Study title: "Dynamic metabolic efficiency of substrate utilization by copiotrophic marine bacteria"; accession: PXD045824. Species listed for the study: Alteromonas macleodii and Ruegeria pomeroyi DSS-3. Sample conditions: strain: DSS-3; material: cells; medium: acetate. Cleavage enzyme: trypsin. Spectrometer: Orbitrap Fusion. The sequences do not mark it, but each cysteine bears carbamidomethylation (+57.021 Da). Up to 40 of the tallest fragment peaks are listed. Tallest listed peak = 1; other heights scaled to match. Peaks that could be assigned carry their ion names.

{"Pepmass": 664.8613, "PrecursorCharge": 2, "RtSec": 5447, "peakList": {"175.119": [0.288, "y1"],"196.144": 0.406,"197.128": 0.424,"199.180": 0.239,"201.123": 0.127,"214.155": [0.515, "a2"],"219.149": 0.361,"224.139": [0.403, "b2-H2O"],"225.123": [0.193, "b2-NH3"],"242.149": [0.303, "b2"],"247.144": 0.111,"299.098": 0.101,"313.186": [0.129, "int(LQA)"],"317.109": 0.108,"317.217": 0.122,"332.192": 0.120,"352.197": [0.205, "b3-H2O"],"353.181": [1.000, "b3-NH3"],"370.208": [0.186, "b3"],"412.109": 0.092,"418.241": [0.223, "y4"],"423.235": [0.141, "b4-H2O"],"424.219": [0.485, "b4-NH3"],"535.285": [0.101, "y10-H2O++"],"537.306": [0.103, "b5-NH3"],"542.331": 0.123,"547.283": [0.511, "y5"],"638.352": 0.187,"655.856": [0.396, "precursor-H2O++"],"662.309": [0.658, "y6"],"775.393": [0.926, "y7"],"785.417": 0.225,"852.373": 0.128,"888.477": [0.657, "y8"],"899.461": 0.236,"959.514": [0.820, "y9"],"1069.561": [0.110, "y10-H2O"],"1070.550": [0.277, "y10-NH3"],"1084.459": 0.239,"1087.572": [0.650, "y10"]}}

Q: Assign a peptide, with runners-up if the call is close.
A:
#1 QLQALIDEATAR [confident, 99%]
Another precursor seems to contribute: GGSDLNFGTYGLK/2 at m/z 664.83, with 317.109 -> b4; 317.217 -> y3; 638.352 -> y6; 785.417 -> y7; 899.461 -> y8